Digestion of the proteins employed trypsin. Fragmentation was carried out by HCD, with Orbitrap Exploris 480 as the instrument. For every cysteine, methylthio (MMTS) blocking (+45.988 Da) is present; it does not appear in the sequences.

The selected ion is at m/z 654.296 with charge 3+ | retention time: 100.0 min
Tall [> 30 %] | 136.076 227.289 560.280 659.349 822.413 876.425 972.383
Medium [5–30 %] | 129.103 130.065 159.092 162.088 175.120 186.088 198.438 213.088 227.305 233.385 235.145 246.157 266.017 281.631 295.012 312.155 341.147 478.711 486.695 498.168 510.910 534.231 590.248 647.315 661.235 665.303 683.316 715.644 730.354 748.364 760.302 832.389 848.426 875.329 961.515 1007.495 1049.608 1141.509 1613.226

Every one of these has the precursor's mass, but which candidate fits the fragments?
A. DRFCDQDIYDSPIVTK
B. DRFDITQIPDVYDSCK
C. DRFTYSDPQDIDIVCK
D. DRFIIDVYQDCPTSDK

Best fit: B

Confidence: high
Matched peaks:
129.10,y1-H2O
136.08,Imm-Y
312.16,int(PDV)
486.70,y8++
498.17,y4
534.23,b4
590.25,int(PDVYD)
647.32,b5
661.24,y5
730.35,b6-H2O
748.36,b6
760.30,y6
848.43,a7
875.33,y7
876.43,b7
972.38,y8